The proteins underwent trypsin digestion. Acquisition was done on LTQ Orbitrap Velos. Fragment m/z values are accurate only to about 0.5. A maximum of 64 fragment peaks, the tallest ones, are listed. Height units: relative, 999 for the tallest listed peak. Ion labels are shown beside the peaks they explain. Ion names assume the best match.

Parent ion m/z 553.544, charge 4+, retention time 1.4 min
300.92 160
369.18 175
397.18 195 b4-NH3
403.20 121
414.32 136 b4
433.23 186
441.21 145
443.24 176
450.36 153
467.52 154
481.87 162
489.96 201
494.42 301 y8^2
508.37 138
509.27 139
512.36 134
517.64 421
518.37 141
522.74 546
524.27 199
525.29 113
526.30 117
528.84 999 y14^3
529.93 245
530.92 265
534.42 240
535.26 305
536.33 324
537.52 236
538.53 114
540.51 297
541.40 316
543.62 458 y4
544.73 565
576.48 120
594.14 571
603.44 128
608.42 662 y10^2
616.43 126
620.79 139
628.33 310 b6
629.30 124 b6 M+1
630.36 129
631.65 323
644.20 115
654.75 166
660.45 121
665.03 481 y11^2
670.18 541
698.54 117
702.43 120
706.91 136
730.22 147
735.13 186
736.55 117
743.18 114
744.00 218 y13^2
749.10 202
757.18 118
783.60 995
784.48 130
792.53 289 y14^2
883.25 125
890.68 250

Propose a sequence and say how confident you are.
ANDIDVPSALIDSEIDVLRR
Match confidence: 99%
Could also be: nothing close

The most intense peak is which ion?
m/z 528.84 is labelled y14^3, which refers to the last 14 residues (PSALIDSEIDVLRR), charge 3+.

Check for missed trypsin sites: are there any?
1 in total, after R19.

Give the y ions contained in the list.
y4, y8, y10, y11, y13 and y14.

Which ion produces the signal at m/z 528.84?
It is y14^3 at m/z 528.84: the last 14 residues (PSALIDSEIDVLRR), charge 3+.